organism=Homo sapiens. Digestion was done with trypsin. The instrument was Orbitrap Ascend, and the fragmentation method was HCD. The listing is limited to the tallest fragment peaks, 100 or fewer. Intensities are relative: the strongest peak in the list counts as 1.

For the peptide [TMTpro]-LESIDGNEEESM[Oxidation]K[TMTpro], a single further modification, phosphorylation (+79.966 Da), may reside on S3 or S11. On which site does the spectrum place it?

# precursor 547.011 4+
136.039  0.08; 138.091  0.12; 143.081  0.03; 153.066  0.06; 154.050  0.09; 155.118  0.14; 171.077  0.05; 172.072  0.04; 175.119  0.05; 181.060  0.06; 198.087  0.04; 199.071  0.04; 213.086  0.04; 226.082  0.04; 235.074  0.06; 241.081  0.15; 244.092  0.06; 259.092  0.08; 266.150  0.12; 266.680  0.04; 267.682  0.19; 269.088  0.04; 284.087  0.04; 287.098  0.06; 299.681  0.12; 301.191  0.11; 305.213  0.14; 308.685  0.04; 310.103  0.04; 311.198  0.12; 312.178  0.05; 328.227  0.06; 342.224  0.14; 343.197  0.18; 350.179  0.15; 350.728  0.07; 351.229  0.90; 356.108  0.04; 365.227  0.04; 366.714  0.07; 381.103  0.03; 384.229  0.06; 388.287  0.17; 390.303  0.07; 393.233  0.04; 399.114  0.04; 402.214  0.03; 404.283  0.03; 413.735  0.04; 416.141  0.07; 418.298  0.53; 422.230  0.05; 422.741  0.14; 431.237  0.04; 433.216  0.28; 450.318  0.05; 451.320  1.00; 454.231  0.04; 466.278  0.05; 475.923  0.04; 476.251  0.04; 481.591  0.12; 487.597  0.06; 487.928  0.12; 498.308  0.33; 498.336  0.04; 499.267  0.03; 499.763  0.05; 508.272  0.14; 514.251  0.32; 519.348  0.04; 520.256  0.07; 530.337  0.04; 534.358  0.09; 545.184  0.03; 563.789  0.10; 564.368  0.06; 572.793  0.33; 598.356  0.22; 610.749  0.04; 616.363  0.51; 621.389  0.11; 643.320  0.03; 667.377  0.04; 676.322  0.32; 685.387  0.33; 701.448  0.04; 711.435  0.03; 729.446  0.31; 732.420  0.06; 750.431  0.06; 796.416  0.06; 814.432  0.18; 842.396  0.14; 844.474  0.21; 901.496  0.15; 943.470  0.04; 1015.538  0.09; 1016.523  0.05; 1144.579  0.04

The answer is S3, corresponding to [TMTpro]-LES[Phospho]IDGNEEESM[Oxidation]K[TMTpro]. The assignment to S3 agrees with y3^2 at 343.197, y3 at 685.387 and y4 at 814.432, while the assignment to S11 does not.

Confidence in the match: 0.99
Assignments: 451.320 (y1) | 598.356 (y2) | 299.681 (y2^2) | 685.387 (y3) | 343.197 (y3^2) | 814.432 (y4) | 943.470 (y5) | 418.298 (b1) | 534.358 (y2-64) | 267.682 (y2-64^2) | 621.389 (y3-64) | 667.377 (y3-18) | 311.198 (y3-64^2) | 750.431 (y4-64) | 796.416 (y4-18) | 616.363 (b3-98) | 729.446 (b4-98) | 844.474 (b5-98) | 901.496 (b6-98) | 1015.538 (b7-98) | 1144.579 (b8-98) | 390.303 (a1) | 519.348 (a2) | 287.098 (internal DGN) | 416.141 (internal DGNE) | 305.213 (cleaved tag)